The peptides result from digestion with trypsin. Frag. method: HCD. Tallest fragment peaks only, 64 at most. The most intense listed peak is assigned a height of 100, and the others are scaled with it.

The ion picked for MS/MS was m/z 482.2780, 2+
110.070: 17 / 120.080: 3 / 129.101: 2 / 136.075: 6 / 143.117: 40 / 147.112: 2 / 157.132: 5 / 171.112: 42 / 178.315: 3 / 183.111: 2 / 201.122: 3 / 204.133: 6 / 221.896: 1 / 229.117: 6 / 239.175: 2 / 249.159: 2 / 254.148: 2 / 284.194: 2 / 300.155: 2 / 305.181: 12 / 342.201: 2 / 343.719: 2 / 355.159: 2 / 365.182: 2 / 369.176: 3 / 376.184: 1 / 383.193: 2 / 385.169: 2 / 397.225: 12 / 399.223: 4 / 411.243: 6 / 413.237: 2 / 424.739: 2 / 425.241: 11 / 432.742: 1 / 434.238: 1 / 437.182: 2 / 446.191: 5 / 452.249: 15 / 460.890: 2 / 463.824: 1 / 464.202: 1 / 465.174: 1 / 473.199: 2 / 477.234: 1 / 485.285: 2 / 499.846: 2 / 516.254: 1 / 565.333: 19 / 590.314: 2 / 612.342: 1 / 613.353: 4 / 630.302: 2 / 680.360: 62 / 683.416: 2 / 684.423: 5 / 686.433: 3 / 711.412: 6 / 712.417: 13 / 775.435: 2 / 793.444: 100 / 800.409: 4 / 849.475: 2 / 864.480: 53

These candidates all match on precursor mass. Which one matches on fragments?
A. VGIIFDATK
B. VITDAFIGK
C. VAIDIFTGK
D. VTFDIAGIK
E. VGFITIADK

VAIDIFTGK, choice C. Matching the b and y ions to the spectrum gives 3 for A, 4 for B, 13 for C, 4 for D and 3 for E.

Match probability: 0.99
Assignments:
ion	m/z
imm(F)	120.08
y1-H2O	129.10
a2	143.12
y1	147.11
b2	171.11
ID-CO internal	201.12
y2	204.13
ID internal	229.12
b3	284.19
AID internal	300.16
y3	305.18
IDI internal	342.20
DIF internal	376.18
y7 2+	397.23
b4	399.22
AIDI internal	413.24
y8 2+	432.74
y4-H2O	434.24
y4	452.25
DIFT internal	477.23
y5	565.33
y6	680.36
y7-H2O	775.44
y7	793.44
y8	864.48